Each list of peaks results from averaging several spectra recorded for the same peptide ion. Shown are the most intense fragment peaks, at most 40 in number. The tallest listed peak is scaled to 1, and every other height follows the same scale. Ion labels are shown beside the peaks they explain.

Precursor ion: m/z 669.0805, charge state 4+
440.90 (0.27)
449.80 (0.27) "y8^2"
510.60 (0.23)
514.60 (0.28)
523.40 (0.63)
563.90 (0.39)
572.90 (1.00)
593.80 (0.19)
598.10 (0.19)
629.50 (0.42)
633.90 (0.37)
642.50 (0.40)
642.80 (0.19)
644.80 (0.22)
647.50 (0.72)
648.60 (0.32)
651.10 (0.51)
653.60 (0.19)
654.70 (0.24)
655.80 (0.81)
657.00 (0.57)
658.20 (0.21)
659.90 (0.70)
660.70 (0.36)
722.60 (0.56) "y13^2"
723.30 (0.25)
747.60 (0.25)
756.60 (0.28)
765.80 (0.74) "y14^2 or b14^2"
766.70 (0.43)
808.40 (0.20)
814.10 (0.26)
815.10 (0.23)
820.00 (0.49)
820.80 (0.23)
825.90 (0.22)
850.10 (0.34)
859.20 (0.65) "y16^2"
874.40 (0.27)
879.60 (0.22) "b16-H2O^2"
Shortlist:
- EKLENDDIDASVSLVFGTIHEADR, highly likely, 90%
Molecular formula: C114H181N31O43 | Bonds covered: 3 of 23 | Source protein: Negative regulator of ofd1 (nro1, Q9USJ7)

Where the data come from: Sample origin: Schizosaccharomyces pombe. Fragmentation by CID. Fragment tolerance: 0.5 m/z.